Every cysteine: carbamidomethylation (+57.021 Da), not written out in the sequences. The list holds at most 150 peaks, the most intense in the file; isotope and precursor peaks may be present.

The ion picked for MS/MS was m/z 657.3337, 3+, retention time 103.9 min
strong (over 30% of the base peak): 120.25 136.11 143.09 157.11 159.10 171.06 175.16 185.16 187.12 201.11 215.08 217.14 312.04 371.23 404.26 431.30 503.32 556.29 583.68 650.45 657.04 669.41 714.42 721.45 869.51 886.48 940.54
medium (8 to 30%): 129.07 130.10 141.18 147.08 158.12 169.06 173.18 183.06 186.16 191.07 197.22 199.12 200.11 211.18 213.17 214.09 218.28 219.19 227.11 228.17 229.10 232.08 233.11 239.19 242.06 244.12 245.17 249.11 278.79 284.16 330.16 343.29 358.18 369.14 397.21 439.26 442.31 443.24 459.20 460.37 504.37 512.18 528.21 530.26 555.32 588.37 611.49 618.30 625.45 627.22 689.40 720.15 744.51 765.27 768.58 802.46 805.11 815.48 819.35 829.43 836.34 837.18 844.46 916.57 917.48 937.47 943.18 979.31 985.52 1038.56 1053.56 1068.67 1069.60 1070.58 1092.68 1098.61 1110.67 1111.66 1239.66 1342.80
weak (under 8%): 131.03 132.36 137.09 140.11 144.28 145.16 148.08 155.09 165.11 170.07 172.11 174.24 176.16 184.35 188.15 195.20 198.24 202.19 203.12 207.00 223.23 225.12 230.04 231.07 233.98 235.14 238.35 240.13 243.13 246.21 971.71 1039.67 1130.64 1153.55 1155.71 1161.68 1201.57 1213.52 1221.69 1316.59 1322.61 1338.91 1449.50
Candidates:
1. AGVDVLVYDTTDAFVTAGR | 0.99
Elemental formula: C87H136N22O30
Calculated mass: 1968.9793 Da
Cleavages seen: 15 of 18
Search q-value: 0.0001
Protein: 3-hydroxybutyryl-CoA dehydrogenase FadB2 (fadB2, I7F734)
Protein positions: 27-45
Measured neutral mass: 1968.979 Da
Assignments:
  120.25 immonium F
  129.07 b2
  136.11 immonium Y
  157.11 y1-H2O
  175.16 y1
  232.08 y2
  343.29 b4
  404.26 y4
  442.31 b5
  503.32 y5
  504.37 y5 13C
  555.32 b6
  625.45 b12(2+)
  650.45 y6
  721.45 y7
  765.27 y14(2+)
  836.34 y8
  937.47 y9
  1038.56 y10
  1039.67 y10 13C
  1153.55 y11
  1316.59 y12

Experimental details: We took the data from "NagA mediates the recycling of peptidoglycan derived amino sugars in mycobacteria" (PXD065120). Source organism: Mycolicibacterium smegmatis. Recorded for this sample: material: whole cells; medium: Middlebrook 7H9; time: mid-exponential phase (OD600 0.8); genotype: nagA deletion mutant. Proteins were proteolysed with trypsin. The instrument in this experiment was Orbitrap Fusion. Expect fragment mass errors of up to 0.5 m/z.